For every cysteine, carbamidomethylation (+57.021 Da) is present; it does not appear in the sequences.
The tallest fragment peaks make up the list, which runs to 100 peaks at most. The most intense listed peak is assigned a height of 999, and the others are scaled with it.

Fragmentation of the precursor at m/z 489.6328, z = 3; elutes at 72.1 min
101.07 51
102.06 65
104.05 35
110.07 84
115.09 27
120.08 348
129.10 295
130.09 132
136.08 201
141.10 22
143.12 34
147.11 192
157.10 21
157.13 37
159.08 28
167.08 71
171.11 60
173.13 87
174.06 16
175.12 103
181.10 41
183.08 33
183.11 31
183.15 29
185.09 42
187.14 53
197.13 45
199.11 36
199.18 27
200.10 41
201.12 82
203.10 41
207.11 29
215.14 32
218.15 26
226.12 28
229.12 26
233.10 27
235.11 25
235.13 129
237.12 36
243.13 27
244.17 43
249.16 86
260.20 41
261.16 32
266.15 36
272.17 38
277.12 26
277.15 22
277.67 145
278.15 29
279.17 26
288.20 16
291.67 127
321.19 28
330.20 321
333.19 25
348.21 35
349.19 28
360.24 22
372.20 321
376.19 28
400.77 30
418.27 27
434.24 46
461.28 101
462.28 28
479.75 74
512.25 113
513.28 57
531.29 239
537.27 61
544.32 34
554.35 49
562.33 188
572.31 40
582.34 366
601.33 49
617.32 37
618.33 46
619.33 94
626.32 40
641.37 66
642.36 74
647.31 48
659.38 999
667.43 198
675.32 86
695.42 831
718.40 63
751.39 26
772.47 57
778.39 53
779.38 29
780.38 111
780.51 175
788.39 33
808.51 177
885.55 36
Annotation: 147.11 y1, 360.24 y3, 461.28 y4, 562.33 y5, 659.38 y6, 330.20 y6^2, 772.47 y7, 885.55 y8, 372.20 b3, 235.13 b4^2, 582.34 b5, 291.67 b5^2, 695.42 b6, 348.21 b6^2, 808.51 b7, 129.10 y1-18, 130.09 y1-17, 544.32 y5-18, 641.37 y6-18, 642.36 y6-17, 321.19 y6-18^2, 554.35 a5, 667.43 a6, 780.51 a7, 159.08 int(TG), 171.11 int(PT-28), 181.10 int(PT-18), 185.09 int(TT-18), 199.11 int(PT), 203.10 int(TT), 226.12 int(QP), 513.28 int(PTTGR), 101.07 imm Q
Ranking: {"RSQPLLIPTTGRK": 0.99}
Modifications: none
Theoretical neutral mass: 1465.8729 Da
Matched intensity: 59%
Protein's organism: Homo sapiens
Stretches of unproven order: R1-Q3, G11-R12

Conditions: Source species: Homo sapiens. Conditions of this sample: material: cell line; strain: OVISE. Protein digestion was performed with trypsin. Fragmentation: HCD.